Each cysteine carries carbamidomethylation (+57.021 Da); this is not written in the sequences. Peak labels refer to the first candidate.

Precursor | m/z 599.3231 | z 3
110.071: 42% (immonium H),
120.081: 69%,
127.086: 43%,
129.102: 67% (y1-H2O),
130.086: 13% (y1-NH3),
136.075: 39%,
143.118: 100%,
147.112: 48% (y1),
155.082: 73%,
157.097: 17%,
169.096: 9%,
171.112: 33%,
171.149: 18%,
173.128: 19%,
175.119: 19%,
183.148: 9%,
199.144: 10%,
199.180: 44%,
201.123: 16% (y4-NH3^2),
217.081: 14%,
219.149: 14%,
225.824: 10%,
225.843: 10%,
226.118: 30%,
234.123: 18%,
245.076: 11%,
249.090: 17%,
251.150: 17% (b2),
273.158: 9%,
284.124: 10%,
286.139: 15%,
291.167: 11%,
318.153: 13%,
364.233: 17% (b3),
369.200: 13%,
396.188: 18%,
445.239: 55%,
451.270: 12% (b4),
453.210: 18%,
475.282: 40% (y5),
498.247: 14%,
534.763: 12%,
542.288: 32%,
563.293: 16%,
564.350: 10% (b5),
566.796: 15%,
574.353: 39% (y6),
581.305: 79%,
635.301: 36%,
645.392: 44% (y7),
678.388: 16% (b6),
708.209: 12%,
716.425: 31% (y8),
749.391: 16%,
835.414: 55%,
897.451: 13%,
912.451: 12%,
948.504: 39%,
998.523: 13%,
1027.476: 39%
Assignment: HLLSLNTGDEAAVGSAIK, probability 99%
Mods: none
Molecular formula: C77H130N22O27
Share of listed intensity explained: 26%
Protein match: 3-hydroxyisobutyryl-CoA hydrolase (LOC101263879, A0A3Q7J3Z0)
Location: 201-218
Species: Solanum lycopersicum
Precursor neutral mass: 1794.947 Da

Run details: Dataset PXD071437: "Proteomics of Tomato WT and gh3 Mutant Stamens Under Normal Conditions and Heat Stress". Species: Solanum lycopersicum. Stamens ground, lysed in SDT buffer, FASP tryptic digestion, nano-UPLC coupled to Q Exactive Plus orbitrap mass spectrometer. Sample conditions: strain: Micro-Tom; material: stamens from 10 mm floral buds. Protein digestion was performed with trypsin.